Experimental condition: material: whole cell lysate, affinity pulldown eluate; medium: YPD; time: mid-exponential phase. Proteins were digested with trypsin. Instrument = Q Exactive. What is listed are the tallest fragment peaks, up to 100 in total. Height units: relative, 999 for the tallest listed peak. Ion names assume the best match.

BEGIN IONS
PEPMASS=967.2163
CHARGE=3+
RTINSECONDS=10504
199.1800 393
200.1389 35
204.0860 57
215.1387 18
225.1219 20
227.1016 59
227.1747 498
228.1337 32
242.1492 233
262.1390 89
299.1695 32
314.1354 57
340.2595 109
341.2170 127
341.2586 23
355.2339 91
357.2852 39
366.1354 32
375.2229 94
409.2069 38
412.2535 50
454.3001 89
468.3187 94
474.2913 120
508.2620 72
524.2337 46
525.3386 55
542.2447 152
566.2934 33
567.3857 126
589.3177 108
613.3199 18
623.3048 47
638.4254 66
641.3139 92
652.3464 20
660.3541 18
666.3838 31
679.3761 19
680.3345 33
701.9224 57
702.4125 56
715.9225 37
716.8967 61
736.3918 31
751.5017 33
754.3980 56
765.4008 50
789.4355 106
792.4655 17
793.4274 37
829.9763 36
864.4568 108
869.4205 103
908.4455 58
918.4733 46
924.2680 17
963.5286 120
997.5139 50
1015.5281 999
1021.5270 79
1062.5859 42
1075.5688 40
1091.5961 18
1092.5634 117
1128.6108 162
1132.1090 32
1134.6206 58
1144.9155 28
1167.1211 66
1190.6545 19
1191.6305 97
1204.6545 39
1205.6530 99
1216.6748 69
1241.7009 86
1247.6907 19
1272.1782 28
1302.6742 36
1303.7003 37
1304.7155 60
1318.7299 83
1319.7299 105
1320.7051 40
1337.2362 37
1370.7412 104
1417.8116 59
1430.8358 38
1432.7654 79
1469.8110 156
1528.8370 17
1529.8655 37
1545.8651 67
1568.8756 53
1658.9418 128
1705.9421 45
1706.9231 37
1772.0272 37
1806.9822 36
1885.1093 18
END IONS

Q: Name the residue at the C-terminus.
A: It is lysine (K).

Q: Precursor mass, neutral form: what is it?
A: Evaluating 3 × (m/z − 1.00728) gives 2898.627 Da.

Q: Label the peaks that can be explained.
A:
y_2 +DK 262.1390
y_3 +L 375.2229
y_4 +V 474.2913
y_5 +D 589.3177
y_7 +SI 789.4355
y_8 +E 918.4733
y_9 +P 1015.5281
y_9 2+ 508.2620
y_10 +L 1128.6108
y_11 +L 1241.7009
y_12 +E 1370.7412
y_13 +V 1469.8110
y_14 +V 1568.8756
y_15 +H 1705.9421
y_16 +T 1806.9822
y_21 2+ 1167.1211
y_22 2+ +V 1216.6748
y_24 2+ +IQ 1337.2362
b_2 +II 227.1747
b_3 +I 340.2595
b_4 +Q 468.3187
b_5 +V 567.3857
b_6 +A 638.4254
b_7 +L 751.5017
b_12 2+ 666.3838
b_13 +V 1430.8358
b_13 2+ 715.9225
b_15 +VE 1658.9418
b_15 2+ 829.9763
b_16 +L 1772.0272
b_17 +L 1885.1093
y_9-H2O 997.5139
y_23-NH3 2+ 1272.1782
a_2 199.1800
internal-QV-CO 200.1389
internal-IT 215.1387
internal-PE 227.1016
internal-QV 228.1337
internal-IQ 242.1492
internal-QVA 299.1695
internal-PES 314.1354
internal-IQV 341.2170
internal-IIQ 355.2339
internal-IQVA 412.2535
internal-IIQV 454.3001
internal-PESID 542.2447
internal-PESIDV 641.3139

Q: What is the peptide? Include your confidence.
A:
1. IIIQVALNDITHVVELLPESIDVLDK (firm)

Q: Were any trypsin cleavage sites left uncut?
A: No missed cleavages.

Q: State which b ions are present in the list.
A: b2, b3, b4, b5, b6, b7, b12, b13, b15, b16 and b17.